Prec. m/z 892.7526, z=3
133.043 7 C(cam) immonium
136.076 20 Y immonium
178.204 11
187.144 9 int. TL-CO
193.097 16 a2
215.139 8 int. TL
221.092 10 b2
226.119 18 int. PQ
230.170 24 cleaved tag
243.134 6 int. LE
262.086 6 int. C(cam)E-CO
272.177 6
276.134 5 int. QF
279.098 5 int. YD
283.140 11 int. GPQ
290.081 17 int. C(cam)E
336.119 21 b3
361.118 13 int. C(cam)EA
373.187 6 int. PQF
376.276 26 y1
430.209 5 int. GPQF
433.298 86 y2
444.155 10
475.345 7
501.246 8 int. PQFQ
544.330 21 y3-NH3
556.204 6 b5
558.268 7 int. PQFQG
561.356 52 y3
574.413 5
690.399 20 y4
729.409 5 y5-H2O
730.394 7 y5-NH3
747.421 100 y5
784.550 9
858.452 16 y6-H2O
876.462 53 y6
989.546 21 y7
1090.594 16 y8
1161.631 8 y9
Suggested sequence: GYDYGPQFQGIC(cam)EATLEGEQGK(tmt)
Match probability: 0.99
Not ruled out: none in contention
Mods: carbamidomethylation on C12 and a TMT 6/10/11-plex tag on K22
Formula: C114[13C]4H175N28[15N]O40S
Calculated monoisotopic mass: 2675.2376 Da
Cleavages seen: 12 of 21
Source protein: Fatty acid synthase (Fasn, P19096)
Protein's organism: Mus musculus

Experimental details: The sample was taken from Mus musculus. Experimental condition: run type: fraction series; material: liver; genotype: Hlcs floxed; time: 24 h fasted; tmt mix: eGFP-injected control and iCre-injected Hlcs liver knockout; fraction: 23. Protease: trypsin. Spectra from Orbitrap Fusion Lumos, fragmentation method HCD.